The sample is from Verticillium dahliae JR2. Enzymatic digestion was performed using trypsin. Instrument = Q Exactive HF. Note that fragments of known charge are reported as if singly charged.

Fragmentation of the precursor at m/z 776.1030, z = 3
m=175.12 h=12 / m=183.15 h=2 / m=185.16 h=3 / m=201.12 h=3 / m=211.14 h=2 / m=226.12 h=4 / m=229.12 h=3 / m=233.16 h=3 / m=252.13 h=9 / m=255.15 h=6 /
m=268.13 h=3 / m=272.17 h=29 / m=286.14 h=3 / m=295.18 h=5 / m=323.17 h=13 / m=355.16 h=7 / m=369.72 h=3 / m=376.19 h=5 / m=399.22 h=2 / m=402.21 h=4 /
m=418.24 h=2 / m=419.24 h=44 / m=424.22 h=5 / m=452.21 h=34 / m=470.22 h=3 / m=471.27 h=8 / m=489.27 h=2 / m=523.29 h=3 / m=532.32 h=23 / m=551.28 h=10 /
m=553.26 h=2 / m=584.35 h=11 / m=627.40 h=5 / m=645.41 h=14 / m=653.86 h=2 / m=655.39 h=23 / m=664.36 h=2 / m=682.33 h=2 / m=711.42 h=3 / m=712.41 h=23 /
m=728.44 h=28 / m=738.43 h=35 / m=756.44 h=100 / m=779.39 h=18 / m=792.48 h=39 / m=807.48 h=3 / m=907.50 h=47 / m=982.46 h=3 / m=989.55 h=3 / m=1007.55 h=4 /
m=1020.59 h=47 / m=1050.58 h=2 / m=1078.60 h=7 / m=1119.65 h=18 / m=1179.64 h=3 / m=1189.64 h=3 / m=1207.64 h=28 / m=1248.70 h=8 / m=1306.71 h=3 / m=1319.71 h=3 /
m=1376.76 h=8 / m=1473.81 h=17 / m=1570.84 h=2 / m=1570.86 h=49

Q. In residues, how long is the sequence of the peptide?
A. Peptide length = 21 residues.

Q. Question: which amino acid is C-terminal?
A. R, arginine.

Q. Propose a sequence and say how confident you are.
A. RQSVLATPPGAEVIDFLLFPR (prob. 0.99)

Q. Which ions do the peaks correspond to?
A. y1 at 175.12, y2 at 272.17, y3 at 419.24, y4 at 532.32, y5 at 645.41, y6 at 792.48, y7 at 907.50, y8 at 1020.59, y9 at 1119.65, y10 at 1248.70, y12 at 1376.76, y13 at 1473.81, y14 at 1570.86, b4 at 471.27, b5 at 584.35, b6 at 655.39, b7 at 756.44, b11 at 1078.60, b12 at 1207.64, b13 at 1306.71, b13²⁺ at 653.86, y2-NH3 at 255.15, y3-NH3 at 402.21, b7-H2O at 738.43, b7-H2O²⁺ at 369.72, b8-H2O²⁺ at 418.24, b10-H2O at 989.55, b12-H2O at 1189.64, a6 at 627.40, a7 at 728.44, a12 at 1179.64, EV-CO internal at 201.12, PGA internal at 226.12, EV internal at 229.12, PPG internal at 252.13, PPGA internal at 323.17, PGAE internal at 355.16, IDF internal at 376.19, PPGAE internal at 452.21, IDFL internal at 489.27, PPGAEV internal at 551.28